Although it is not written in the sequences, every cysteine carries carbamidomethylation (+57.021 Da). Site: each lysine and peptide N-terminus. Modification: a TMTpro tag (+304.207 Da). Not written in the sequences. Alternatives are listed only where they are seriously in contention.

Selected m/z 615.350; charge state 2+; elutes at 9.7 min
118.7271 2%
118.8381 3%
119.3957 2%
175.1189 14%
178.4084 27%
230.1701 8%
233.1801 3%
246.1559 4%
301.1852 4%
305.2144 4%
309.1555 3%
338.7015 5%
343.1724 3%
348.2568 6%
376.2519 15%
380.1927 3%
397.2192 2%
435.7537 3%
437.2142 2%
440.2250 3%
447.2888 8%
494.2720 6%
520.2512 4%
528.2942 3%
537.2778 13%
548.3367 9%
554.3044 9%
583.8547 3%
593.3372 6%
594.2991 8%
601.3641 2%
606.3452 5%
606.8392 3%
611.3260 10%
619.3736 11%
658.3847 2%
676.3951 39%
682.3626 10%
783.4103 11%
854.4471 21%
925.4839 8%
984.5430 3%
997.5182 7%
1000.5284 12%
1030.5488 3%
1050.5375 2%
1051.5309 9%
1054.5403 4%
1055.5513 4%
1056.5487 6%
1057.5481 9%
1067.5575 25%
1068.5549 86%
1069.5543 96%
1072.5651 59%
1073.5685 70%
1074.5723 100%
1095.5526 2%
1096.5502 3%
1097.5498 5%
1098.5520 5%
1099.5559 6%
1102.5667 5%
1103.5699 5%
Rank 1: AATAGPPNAR
P(correct): 99%
Also possible: none in contention
Mods: only the fixed ones; Chemical formula: C46[13C]7H89N15[15N]2O16; Monoisotopic mass: 1228.6849 Da; Matched intensity: 26%; Species: Homo sapiens; Neutral mass: 1228.685 Da; Order taken from the database: P6-N8
Peaks accounted for: 175.1189 -> y1 +R, 246.1559 -> y2 +A, 554.3044 -> y5 +PPN, 611.3260 -> y6 +G, 682.3626 -> y7 +A, 783.4103 -> y8 +T, 854.4471 -> y9 +A, 376.2519 -> b1 +A, 447.2888 -> b2 +A, 548.3367 -> b3 +T, 619.3736 -> b4 +A, 676.3951 -> b5 +G, 984.5430 -> b8 +PPN, 343.1724 -> y3-17, 440.2250 -> y4-17, 537.2778 -> y5-17, 594.2991 -> y6-17, 601.3641 -> b4-18, 658.3847 -> b5-18, 348.2568 -> a1, 606.3452 -> precursor-18^2, 606.8392 -> precursor-17^2, 309.1555 -> int. PPN, 380.1927 -> int. PPNA, 305.2144 -> intact tag

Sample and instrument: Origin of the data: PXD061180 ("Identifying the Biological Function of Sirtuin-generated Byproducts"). Organism: Homo sapiens. Experimental condition: strain: HCT116; material: cell lysate; extract: soluble fraction after 48-58 °C heat gradient; multiplexed treatments: water control, O-acetyl-ADP-ribose, ADP-ribose, nicotinamide, NAD, AMP (1 mM each). Digest: trypsin. Acquisition details: instrument Orbitrap Fusion Lumos, fragmentation HCD.